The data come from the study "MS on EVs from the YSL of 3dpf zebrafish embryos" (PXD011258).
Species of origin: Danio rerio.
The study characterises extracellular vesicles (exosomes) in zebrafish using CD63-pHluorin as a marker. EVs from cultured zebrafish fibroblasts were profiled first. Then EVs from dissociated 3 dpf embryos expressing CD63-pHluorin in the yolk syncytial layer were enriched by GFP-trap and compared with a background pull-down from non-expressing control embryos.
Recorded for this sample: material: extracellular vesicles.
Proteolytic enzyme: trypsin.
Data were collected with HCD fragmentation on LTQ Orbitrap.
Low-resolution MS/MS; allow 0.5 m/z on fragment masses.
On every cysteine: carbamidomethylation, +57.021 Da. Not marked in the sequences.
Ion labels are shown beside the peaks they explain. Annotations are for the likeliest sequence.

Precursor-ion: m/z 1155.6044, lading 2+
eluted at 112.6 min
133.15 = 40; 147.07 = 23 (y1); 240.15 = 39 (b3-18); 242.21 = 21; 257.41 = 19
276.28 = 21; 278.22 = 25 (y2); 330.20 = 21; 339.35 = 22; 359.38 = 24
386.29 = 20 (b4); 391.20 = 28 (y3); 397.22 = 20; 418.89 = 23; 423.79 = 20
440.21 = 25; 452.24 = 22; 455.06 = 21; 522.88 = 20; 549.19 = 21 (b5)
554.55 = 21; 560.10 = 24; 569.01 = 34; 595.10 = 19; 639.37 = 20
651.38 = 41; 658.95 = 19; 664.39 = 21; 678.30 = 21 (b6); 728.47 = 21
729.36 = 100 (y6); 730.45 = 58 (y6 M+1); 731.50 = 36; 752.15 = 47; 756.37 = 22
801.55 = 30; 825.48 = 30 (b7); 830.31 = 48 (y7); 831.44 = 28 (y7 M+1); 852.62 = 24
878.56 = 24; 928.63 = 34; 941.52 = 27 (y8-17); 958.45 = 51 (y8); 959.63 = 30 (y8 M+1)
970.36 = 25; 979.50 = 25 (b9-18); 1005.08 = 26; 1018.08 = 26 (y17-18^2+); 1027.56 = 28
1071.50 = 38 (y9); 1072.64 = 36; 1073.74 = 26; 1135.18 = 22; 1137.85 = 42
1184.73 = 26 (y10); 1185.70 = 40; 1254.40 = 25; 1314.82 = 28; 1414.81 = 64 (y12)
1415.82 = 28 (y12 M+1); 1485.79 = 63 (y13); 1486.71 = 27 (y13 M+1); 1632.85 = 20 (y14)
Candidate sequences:
1. GSLQYEFATEILQTPIQLMK (0.50)
2. GSLQYEFATEILQTPLQLMK (0.50)
Measured neutral mass: 2309.194 Da